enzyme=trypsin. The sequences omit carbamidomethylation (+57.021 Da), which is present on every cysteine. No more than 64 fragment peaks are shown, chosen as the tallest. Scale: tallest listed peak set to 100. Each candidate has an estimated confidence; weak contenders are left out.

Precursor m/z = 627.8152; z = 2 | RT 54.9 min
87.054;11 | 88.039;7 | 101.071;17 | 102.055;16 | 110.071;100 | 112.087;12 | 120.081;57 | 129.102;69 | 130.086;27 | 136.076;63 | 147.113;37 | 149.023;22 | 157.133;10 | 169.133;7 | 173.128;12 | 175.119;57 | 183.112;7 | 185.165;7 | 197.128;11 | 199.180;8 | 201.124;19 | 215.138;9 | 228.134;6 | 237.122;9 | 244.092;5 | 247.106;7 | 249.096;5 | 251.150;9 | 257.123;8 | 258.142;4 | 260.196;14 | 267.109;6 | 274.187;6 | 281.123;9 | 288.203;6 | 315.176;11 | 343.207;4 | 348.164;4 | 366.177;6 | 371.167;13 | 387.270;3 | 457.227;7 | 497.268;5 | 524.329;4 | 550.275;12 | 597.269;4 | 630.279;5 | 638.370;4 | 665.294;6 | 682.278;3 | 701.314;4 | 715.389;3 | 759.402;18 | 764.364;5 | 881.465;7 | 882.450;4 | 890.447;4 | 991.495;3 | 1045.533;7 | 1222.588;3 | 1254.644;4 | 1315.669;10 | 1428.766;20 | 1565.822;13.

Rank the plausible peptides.
[Gln->pyro-Glu]-QYVNENHIVR (confident, 99%)

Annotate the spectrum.
87.054,imm N
101.071,imm Q
102.055,imm E
110.071,imm H
112.087,imm R-NH3
136.076,imm Y
175.119,y1
247.106,a2
274.187,y2
387.270,y3
524.329,y4
638.370,y5
881.465,y7
Probably co-isolated: ANEHLNRPLAVDNFNR [z=3] - y4 550.275, y5 665.294, y6 764.364, y9 1045.533, y12 1428.766, y13 1565.822